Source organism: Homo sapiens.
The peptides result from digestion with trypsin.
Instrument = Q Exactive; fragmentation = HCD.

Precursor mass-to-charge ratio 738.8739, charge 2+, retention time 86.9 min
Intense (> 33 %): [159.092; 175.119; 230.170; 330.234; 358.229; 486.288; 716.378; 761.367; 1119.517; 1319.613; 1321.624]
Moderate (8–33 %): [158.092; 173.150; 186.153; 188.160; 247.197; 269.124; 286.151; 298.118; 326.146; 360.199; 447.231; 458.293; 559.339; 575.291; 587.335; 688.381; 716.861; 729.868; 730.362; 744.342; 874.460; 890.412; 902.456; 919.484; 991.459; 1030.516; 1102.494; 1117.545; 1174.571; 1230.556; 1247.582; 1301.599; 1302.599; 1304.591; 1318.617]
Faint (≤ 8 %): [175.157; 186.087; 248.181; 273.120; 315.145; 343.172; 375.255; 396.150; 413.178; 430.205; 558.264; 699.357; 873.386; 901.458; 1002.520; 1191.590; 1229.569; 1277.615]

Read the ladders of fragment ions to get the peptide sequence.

Taking the precursor at m/z 738.8739 with its charge of 2+, we get a neutral mass of 1475.733 Da.

y-ion series, C-terminus onward, starting at 19.018 (water plus a proton):
y1 175.119: +156.101 = R
y3 360.199: +185.080 = a gap, perhaps A + N, or G + Q
y4 447.231: +87.032 = S
y5 575.291: +128.060 = Q
y6 761.367: +186.076 = W
y7 890.412: +129.045 = E
y8 991.459: +101.047 = T
y9 1119.517: +128.058 = Q
From the last y ion up to MH+: 357.22 = Q with the terminal +229.16

b series read N-terminus first; origin at a proton (1.007):
b1 358.229: +357.222 = Q with the terminal +229.16
b2 486.288: +128.059 = Q
b3 587.335: +101.047 = T
b4 716.378: +129.043 = E
b5 902.456: +186.078 = W
b6 1030.516: +128.060 = Q
b7 1117.545: +87.029 = S
b8 1174.571: +57.026 = G
Last b ion to whole peptide (MH+, less water): 284.16 = a gap, perhaps Q + R

Joining the ladders at b 1174.571 and y 175.119: 128.06 = Q

Matched peptide: [TMT6plex]-QQTEWQSGQR. Calculated mass: 1475.732 Da.

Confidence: 0.99
Matched peaks:
158.092 y1-NH3
159.092 imm(W)
175.119 y1
186.087 int GQ
230.170 intact tag
273.120 int QSG
286.151 y2-NH3
315.145 int WQ
330.234 a1
343.172 y3-NH3
358.229 b1
360.199 y3
430.205 y4-NH3
447.231 y4
458.293 a2
486.288 b2
558.264 y5-NH3
559.339 a3
575.291 y5
587.335 b3
688.381 a4
699.357 b4-NH3
716.378 b4
729.868 parent-H2O²⁺
730.362 parent-NH3²⁺
744.342 y6-NH3
761.367 y6
873.386 y7-NH3
874.460 a5
890.412 y7
902.456 b5
991.459 y8
1002.520 a6
1030.516 b6
1102.494 y9-NH3
1117.545 b7
1119.517 y9
1174.571 b8